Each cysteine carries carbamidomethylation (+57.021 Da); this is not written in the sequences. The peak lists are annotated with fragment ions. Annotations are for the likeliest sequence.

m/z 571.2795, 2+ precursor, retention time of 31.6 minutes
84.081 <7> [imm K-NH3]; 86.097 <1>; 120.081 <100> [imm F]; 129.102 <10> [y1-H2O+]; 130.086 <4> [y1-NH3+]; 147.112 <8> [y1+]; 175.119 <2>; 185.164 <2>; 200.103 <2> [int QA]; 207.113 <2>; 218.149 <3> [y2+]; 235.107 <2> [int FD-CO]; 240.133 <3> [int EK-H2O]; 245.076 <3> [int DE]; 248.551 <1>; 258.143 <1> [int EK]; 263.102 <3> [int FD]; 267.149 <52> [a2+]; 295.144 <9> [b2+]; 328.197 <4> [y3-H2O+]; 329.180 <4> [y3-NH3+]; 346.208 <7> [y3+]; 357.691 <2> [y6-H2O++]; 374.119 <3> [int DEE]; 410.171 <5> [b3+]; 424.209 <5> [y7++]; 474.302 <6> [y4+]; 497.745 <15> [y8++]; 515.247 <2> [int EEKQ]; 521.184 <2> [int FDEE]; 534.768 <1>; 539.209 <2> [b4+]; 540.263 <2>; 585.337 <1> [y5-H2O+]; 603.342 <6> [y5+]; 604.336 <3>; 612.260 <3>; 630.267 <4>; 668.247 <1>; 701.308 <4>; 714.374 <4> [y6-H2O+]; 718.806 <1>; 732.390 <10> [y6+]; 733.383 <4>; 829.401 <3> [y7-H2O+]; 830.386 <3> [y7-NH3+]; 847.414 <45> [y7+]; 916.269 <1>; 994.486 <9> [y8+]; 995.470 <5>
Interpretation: FFDEEKQAK
Match confidence: secure
Modified residues: none
Error: -0.6 ppm
Explained intensity: 90%
Bond coverage: 8 of 8
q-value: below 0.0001
Protein match: Aspartate--tRNA(Asp/Asn) ligase (aspS, A0ABM5LZS3)
Protein's organism: Bacillus atrophaeus

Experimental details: In terms of species, the sample is from Bacillus atrophaeus ATCC 9372. Experimental condition: strain: ATCC 9372; material: spores; extract: SDS-PAGE single band, trypsin digest. The digestion used trypsin. The instrument was Q Exactive HF.